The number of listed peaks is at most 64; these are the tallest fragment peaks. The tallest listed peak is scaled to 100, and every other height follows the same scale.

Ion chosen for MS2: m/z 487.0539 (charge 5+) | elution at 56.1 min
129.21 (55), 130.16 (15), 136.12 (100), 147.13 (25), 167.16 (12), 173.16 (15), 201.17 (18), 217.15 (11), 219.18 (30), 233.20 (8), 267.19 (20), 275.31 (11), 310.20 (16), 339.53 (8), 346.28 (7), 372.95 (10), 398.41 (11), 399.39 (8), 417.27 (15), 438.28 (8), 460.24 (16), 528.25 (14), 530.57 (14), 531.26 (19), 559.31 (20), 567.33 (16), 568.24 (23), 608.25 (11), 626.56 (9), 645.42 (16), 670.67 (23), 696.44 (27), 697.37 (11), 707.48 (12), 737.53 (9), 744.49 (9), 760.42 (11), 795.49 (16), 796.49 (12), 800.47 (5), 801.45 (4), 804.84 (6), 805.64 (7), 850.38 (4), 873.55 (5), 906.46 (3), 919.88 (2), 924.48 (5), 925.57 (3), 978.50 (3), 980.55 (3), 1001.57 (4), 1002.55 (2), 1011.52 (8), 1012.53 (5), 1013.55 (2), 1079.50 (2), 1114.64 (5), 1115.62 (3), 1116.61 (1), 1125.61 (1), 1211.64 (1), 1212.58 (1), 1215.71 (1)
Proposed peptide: YMQGLKELKESLSEVEEKYK - 99%
Modifications: none
Calculated mass: 2430.2352 Da
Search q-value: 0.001
Protein match: Leucine-rich repeat flightless-interacting protein 2 (Lrrfip2, A0A668KLE1)
Position in protein: 362-381
Observed mass: 2430.233 Da
Order not fixed by the main ion series: Y1-E7, L8-E10, S11-L12
Peak identities:
| m/z | ion |
|---|---|
| 147.13 | y1 |
| 310.20 | y2 |
| 438.28 | y3 |
| 567.33 | y4 |
| 696.44 | y5 |
| 795.49 | y6 |
| 398.41 | y6(2+) |
| 924.48 | y7 |
| 1011.52 | y8 |
| 1211.64 | y10 |
| 528.25 | y13(3+) |
| 850.38 | b7 |
| 129.21 | y1-H2O |
| 906.46 | y7-H2O |
| 267.19 | a2 |
| 645.42 | b11-H2O(2+) or y16-H2O(3+) |
| 670.67 | y17(3+) or y11(2+) |
| 136.12 | Y immonium |
| 697.37 | y5 M+1 |
| 925.57 | y7 M+1 |
| 1012.53 | y8 M+1 |
| 1212.58 | y10 M+1 |

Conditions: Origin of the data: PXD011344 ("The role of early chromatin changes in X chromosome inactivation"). Sampled organism(s): Mus musculus. Experimental condition: strain: TX1072 female embryonic stem cell line or derived clone; material: embryonic stem cell nuclear extract; extract: anti-FLAG immunoprecipitation, on-bead digest. The proteins had been digested by trypsin. Spectra from Orbitrap Fusion, fragmentation method HCD. Fragments were measured at unit resolution, so match them within 0.5 m/z.